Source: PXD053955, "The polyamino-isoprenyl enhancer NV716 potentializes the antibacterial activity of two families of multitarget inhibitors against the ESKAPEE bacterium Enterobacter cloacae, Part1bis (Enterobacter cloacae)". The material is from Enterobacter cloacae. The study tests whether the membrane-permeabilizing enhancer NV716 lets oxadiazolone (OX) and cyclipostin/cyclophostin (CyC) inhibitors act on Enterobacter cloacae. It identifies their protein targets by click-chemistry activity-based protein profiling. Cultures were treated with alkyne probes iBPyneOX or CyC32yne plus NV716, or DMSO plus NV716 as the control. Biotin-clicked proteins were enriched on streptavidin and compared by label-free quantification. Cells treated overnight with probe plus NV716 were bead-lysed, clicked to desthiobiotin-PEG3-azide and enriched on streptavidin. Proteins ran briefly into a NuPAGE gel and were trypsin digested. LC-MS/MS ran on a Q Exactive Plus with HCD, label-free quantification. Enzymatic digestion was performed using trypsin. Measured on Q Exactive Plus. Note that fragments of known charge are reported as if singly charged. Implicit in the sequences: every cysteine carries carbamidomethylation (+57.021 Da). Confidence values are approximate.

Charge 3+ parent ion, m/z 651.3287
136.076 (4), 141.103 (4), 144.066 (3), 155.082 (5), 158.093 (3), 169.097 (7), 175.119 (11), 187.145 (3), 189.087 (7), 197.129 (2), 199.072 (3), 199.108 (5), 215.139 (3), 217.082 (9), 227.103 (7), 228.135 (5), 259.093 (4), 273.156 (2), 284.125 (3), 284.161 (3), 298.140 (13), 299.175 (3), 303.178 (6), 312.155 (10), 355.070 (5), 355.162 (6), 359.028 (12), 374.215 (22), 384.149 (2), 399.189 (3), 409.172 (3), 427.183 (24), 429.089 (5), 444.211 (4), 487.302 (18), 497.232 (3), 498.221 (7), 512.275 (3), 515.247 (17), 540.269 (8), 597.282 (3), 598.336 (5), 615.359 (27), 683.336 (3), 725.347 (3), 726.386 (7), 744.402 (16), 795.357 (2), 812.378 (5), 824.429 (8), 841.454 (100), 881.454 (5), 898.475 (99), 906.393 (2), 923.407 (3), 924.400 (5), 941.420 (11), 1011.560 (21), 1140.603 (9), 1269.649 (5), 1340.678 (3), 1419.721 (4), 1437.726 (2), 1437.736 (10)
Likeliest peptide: DTINAPAEELGPEQLAQR
Match probability: 0.99
Mods: none | Chemical formula: C82H134N24O31 | Calculated monoisotopic mass: 1950.9647 Da | Share of listed intensity explained: 91% | Organism: Enterobacter cloacae
Fragment ions: 175.119 y1, 303.178 y2, 374.215 y3, 487.302 y4, 615.359 y5, 744.402 y6, 841.454 y7, 898.475 y8, 1011.560 y9, 1140.603 y10, 1269.649 y11, 1340.678 y12, 1437.736 y13, 217.082 b2, 444.211 b4, 515.247 b5, 683.336 b7, 812.378 b8, 941.420 b9, 158.093 y1-NH3, 598.336 y5-NH3, 726.386 y6-H2O, 824.429 y7-NH3, 881.454 y8-NH3, 1419.721 y13-H2O, 199.072 b2-H2O, 312.155 b3-H2O, 427.183 b4-NH3, 497.232 b5-H2O, 498.221 b5-NH3, 795.357 b8-NH3, 923.407 b9-H2O, 924.400 b9-NH3, 189.087 a2, 141.103 AP-CO internal, 155.082 GP internal, 169.097 AP internal, 187.145 TI-CO internal, 197.129 TI-H2O internal, 199.108 PE-CO internal, 215.139 TI internal, 227.103 PE internal, 228.135 IN internal, 259.093 EE internal, 284.125 GPE internal, 298.140 PAE internal, 299.175 INA internal, 355.162 PEQ internal, 540.269 PAEEL internal